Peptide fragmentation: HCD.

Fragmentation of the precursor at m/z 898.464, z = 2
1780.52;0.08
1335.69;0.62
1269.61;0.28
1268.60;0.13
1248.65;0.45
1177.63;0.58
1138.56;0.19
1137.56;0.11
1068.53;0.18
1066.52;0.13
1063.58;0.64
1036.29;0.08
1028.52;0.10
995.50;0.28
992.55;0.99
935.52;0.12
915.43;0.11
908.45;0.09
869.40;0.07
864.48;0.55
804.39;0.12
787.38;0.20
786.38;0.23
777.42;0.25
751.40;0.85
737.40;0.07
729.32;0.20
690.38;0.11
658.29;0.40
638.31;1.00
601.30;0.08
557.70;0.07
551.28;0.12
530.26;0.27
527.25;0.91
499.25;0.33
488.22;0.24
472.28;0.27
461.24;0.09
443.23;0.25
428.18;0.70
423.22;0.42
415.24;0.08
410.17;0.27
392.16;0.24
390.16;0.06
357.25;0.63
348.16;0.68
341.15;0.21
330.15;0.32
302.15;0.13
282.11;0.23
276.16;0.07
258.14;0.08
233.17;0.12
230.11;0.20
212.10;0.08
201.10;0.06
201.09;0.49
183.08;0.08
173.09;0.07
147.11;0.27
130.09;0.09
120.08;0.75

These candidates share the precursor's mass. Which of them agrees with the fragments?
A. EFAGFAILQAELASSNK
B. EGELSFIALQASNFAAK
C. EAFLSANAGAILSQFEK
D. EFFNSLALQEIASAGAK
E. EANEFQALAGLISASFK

The peptide is EAFLSANAGAILSQFEK (C).

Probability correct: 99%
Peak labels: 120.08 [immonium F]; 130.09 [y1-NH3]; 147.11 [y1]; 173.09 [a2]; 183.08 [b2-H2O]; 201.09 [b2]; 258.14 [y2-H2O]; 276.16 [y2]; 330.15 [b3-H2O]; 348.16 [b3]; 423.22 [y3]; 443.23 [b4-H2O]; 461.24 [b4]; 530.26 [b5-H2O]; 551.28 [y4]; 601.30 [b6-H2O]; 638.31 [y5]; 751.40 [y6]; 786.38 [b8-H2O]; 804.39 [b8]; 864.48 [y7]; 915.43 [b10-NH3]; 935.52 [y8]; 992.55 [y9]; 1028.52 [b11-NH3]; 1063.58 [y10]; 1177.63 [y11]; 1248.65 [y12]; 1335.69 [y13]